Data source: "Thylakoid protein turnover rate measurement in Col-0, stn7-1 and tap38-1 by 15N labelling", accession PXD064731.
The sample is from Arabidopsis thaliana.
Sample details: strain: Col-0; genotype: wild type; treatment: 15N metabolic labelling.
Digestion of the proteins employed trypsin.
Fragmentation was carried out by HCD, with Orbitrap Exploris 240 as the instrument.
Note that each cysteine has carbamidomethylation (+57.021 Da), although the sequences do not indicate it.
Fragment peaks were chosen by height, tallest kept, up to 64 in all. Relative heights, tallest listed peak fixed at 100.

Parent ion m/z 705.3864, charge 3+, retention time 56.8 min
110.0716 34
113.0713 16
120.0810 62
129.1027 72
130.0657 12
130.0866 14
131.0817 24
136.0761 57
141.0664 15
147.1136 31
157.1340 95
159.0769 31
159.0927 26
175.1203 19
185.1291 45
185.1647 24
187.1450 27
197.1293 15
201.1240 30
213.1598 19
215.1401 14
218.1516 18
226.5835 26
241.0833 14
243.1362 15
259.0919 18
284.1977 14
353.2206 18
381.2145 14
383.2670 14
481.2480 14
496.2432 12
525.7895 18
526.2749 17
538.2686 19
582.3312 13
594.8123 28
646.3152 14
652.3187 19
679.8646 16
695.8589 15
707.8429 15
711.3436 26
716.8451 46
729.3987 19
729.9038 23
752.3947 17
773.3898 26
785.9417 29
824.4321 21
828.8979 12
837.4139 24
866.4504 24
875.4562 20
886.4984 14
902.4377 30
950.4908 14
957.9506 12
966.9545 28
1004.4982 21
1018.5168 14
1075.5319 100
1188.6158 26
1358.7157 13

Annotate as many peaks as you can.
y1 +K 147.1136; y2 +A 218.1516; y8 875.4562; y9 +Q[Deamidated] 1004.4982; y10 +A 1075.5319; y10²⁺ 538.2686; y11 +L 1188.6158; y11²⁺ 594.8123; y13 +AV 1358.7157; y13²⁺ 679.8646; y14²⁺ +V 729.3987; y15²⁺ +I 785.9417; b2 +GT 159.0769; y1-H2O 129.1027; y1-NH3 130.0866; y2-NH3 201.1240; b2-H2O 141.0664; a2 131.0817; int. IVA 284.1977; int. VIVA 383.2670; y14²⁺ isotope 729.9038

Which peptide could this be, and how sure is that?
1) GTGQTVIVAVLAQ[Deamidated]GEKVDEAK 99%

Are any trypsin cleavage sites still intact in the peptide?
Missed cleavages: 1; C-terminal to K16.

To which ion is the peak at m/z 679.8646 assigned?
m/z 679.8646 = y13²⁺; the last 13 residues (AVLAQGEKVDEAK), charge 2+.

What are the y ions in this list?
y1, y2, y8, y9, y10, y11, y13, y14 and y15.